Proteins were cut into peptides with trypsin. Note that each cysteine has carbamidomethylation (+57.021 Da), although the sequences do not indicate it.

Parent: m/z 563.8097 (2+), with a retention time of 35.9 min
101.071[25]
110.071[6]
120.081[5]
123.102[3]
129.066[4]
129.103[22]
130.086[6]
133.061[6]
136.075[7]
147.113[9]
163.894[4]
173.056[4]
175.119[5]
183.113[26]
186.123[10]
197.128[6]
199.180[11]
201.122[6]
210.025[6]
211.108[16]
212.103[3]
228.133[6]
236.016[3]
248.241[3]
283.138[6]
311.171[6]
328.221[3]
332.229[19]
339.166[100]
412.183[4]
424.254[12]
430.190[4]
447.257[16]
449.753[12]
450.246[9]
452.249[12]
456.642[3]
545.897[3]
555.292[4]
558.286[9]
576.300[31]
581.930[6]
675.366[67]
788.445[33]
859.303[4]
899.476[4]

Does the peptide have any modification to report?
Yes, the peptide carries cyclisation to pyroglutamate on the N-terminus.

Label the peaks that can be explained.
ion	m/z
imm. Q	101.071
y1-H2O+	129.103
y1-NH3+	130.086
y1+	147.113
DG internal	173.056
a2+	183.113
GK internal	186.123
b2+	211.108
VQ internal	228.133
a3+	311.171
y3+	332.229
b3+	339.166
a4+	424.254
EDGK internal	430.190
y4+	447.257
y8-H2O++	449.753
y8-NH3++	450.246
b4+	452.249
prec-NH3++	555.292
y5-H2O+	558.286
y5+	576.300
y6+	675.366
y7+	788.445
y8-NH3+	899.476

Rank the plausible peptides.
{"(-17.03)-QVQIVEDGKK": 0.99}

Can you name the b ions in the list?
b2, b3 and b4.

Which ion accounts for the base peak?
m/z 339.166: b3+, the first 3 residues (QVQ), charge 1+.